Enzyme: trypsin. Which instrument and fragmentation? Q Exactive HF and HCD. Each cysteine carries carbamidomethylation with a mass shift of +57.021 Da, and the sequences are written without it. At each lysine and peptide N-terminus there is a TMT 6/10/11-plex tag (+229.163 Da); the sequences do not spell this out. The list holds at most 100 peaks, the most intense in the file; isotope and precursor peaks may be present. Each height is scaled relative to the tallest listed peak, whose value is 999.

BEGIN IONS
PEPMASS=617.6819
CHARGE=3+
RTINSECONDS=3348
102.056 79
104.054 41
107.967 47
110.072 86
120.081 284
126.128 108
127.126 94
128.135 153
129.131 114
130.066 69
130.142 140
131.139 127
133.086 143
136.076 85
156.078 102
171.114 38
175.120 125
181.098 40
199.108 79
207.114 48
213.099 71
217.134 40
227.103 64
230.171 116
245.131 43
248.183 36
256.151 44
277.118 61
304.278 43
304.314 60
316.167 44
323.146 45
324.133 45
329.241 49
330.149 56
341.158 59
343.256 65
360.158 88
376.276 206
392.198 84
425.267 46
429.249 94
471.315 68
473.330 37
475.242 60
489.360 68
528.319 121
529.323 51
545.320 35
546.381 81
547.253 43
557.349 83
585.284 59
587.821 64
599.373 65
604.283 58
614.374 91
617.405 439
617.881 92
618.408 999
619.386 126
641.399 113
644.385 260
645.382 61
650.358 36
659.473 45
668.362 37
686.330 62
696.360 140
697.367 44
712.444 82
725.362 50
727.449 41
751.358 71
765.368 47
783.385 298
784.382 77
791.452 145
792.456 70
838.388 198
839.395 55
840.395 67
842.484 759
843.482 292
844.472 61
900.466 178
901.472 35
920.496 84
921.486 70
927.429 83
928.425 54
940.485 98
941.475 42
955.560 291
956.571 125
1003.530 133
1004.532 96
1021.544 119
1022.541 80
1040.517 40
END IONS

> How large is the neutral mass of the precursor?
(m/z − 1.00728) × 3 = 1850.024 Da.

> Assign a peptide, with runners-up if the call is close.
VIDGLDLLPTMLQGH, very high

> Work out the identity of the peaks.
immonium M	104.05
immonium H	110.07
reporter ion	126.13
reporter ion	127.13
reporter ion	128.14
reporter ion	129.13
reporter ion	130.14
reporter ion	131.14
y1	156.08
y2	213.10
tag ion	230.17
y3-H2O	323.15
y3-NH3	324.13
b1	329.24
internal PTM	330.15
y3	341.16
y7^2	392.20
b3	557.35
y5	585.28
b4	614.37
y6	686.33
y13-H2O^2	696.36
b5	727.45
y7-H2O	765.37
y7	783.39
y7 isotope	784.38
b6	842.48
b6 isotope	843.48
b7	955.56
b7 isotope	956.57

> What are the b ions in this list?
b1, b3, b4, b5, b6 and b7.

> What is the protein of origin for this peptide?
N-acetylgalactosamine-6-sulfatase (Galns, Q32KJ6), residues 364 to 378.

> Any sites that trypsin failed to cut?
It has none.

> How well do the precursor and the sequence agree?
The expected m/z is 617.6798, making the error +3.5 ppm.